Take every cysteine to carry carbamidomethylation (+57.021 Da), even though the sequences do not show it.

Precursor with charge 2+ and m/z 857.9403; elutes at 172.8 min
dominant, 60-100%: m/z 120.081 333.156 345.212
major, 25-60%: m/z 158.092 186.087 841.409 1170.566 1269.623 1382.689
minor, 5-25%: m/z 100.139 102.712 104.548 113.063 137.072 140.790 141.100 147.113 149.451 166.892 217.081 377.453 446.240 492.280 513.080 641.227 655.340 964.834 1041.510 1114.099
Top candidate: NAFLVESLGEYFPTK (0.99)
Modifications: none | Molecular formula: C81H119N17O24 | Error: +2.7 ppm | Share of listed intensity explained: 73% | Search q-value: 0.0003 | Protein match: Armadillo-like repeats domain-containing protein (LOC112280519, A0A2K1KX51) | Residues: 209-223 | Organism: Physcomitrium patens | Observed mass: 1713.866 Da
Peak annotations:
  120.081 immonium F
  333.156 b3
  345.212 y3
  841.409 y7
  1170.566 y10
  1269.623 y11
  186.087 b2
  158.092 a2
  446.240 b4
  1041.510 y9
  492.280 y4
  147.113 y1
  655.340 y5
  217.081 internal ES

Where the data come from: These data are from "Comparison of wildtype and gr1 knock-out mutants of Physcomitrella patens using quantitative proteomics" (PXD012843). The sample is from Physcomitrium patens. Enzyme used for proteolysis: trypsin. Run on Q Exactive, fragmented with HCD.